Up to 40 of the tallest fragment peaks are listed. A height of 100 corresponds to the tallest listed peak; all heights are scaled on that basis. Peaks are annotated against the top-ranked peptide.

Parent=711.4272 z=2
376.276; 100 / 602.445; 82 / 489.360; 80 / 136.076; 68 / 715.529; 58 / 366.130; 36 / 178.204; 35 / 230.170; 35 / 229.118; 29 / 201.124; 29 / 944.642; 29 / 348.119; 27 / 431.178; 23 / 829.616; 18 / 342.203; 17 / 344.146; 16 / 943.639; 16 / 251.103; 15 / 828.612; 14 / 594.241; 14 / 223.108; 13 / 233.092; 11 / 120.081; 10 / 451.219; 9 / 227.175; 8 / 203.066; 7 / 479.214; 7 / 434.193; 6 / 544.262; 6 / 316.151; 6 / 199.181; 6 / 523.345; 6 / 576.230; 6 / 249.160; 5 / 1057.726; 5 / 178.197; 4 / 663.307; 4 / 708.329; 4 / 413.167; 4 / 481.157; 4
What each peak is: 376.276 is y1; 489.360 is y2; 602.445 is y3; 715.529 is y4; 828.612 is y5; 943.639 is y6; 251.103 is b2; 366.130 is b3; 479.214 is b4; 594.241 is b5; 233.092 is b2-H2O; 348.119 is b3-H2O; 576.230 is b5-H2O; 223.108 is a2; 451.219 is a4; 199.181 is II-CO internal; 201.124 is DI-CO internal; 203.066 is SD internal; 227.175 is II internal; 229.118 is DI internal; 316.151 is SDI internal; 342.203 is IDI internal; 344.146 is DID internal; 431.178 is SDID internal; 136.076 is Imm-Y; 230.170 is intact tag
Suggested sequence: YSDIDIILLK(+229.16)
Certainty: 99%
Runners-up: none found
Mods: a TMT 6/10/11-plex tag on K10; Elemental formula: C64[13C]4H113N12[15N]O19; Precursor mass error: +1.3 ppm; Share of listed intensity explained: 84%; Backbone bonds with an ion: 8 of 9; Source protein: Transportin-1 (Tnpo1, Q8BFY9); Stretches of unproven order: Y1-S2

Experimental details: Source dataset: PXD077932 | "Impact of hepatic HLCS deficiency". Origin (species): Mus musculus. Digestion was done with trypsin. Fragment spectra were generated by HCD and measured on Orbitrap Fusion Lumos.